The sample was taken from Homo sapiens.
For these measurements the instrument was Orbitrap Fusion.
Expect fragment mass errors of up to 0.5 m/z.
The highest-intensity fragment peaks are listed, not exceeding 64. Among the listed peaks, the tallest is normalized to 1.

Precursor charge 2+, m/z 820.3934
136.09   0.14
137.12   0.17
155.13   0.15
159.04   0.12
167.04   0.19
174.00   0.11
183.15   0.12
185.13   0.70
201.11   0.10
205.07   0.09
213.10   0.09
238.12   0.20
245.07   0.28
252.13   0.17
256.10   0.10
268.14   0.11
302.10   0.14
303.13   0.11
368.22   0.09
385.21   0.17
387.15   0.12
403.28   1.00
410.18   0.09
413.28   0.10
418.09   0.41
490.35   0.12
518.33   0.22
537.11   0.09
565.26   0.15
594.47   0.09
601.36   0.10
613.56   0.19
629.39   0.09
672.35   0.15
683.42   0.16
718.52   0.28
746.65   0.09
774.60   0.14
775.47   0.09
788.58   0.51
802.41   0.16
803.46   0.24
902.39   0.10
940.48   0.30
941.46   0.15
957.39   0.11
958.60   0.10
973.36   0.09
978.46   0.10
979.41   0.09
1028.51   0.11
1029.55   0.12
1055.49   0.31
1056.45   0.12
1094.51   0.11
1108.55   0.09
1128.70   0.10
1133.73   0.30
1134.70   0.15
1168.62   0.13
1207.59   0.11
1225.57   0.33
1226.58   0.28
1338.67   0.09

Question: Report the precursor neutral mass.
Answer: It is 1638.772 Da, since (m/z − 1.00728) × 2 gives that value.

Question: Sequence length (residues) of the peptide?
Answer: 15 residues.

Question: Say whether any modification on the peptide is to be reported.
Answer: Affirmative: oxidation on M1 and a heavy SILAC label on R15.

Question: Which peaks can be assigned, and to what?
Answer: [(185.13, "y1 +R(+10)"), (601.36, "y5"), (672.35, "y6 +A"), (803.46, "y7 +M"), (940.48, "y8 +H"), (1055.49, "y9 +D"), (1168.62, "y10 +L"), (1225.57, "y11 +G"), (613.56, "y11^2+"), (1338.67, "y12 +L"), (718.52, "y13^2+ +P"), (205.07, "b2 +M(ox)G"), (302.10, "b3 +P"), (167.04, "y1-H2O"), (1207.59, "y11-H2O"), (1108.55, "b11-H2O"), (387.15, "a4"), (941.46, "y8 M+1"), (1056.45, "y9 M+1"), (1226.58, "y11 M+1")]

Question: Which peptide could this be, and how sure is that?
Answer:
* M(ox)GPLGLDHMASSIER(+10) (very high)

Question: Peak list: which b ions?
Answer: b2 and b3.

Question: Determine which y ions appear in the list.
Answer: y1, y5, y6, y7, y8, y9, y10, y11, y12 and y13.

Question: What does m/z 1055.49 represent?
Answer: The peak at m/z 1055.49 is assigned to y9, which represents the last 9 residues (DHMASSIER), charge 1+.